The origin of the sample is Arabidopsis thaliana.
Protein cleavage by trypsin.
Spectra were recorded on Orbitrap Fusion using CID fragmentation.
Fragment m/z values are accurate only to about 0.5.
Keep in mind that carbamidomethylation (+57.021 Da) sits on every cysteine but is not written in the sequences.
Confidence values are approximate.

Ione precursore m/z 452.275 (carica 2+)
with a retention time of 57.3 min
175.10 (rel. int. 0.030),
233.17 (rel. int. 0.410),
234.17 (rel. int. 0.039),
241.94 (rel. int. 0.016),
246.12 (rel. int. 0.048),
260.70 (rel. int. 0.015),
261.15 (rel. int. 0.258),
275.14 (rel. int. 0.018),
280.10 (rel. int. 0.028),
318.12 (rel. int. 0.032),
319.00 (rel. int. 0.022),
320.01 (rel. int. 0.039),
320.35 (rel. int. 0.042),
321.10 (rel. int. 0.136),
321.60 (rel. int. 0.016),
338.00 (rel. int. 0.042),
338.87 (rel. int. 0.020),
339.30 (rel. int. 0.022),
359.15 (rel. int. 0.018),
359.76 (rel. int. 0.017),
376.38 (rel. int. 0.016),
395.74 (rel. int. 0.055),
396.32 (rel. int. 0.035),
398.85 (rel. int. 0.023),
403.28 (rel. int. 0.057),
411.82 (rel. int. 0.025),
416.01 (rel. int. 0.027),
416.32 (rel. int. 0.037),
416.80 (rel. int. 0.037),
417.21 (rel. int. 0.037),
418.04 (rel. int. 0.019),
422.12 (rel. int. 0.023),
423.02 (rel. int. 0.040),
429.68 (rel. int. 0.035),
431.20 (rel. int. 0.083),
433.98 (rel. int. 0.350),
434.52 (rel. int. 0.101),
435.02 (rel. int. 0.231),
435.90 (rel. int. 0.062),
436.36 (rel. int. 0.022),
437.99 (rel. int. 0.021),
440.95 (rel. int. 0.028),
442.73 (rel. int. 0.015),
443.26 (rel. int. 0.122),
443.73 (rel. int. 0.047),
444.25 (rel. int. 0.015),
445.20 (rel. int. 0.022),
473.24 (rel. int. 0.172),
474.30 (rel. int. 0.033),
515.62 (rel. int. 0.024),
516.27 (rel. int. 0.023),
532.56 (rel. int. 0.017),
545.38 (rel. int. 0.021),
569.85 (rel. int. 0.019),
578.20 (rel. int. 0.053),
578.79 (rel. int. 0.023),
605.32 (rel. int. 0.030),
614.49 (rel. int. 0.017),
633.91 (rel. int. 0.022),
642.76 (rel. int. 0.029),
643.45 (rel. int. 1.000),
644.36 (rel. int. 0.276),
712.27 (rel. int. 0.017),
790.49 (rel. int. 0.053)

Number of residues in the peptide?
8 residues.

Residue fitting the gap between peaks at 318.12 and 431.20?
Taking the difference yields 113.08, in agreement with leucine or isoleucine (L/I), residue mass 113.08.

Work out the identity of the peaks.
175.10 [y1]; 246.12 [y2]; 473.24 [y4]; 643.45 [y6]; 790.49 [y7]; 395.74 [y7++]; 261.15 [b2]; 318.12 [b3]; 431.20 [b4]; 545.38 [b5]; 233.17 [a2]; 403.28 [a4]; 443.26 [precursor-H2O++]; 474.30 [y4 13C]; 644.36 [y6 13C]

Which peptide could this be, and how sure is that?
LFGINLAR, high

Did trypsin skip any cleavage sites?
The peptide contains none.

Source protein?
Protein phosphatase 2C 70 (KAPP, P46014), residues 474 to 481; it is shared, with other genes numbering 3.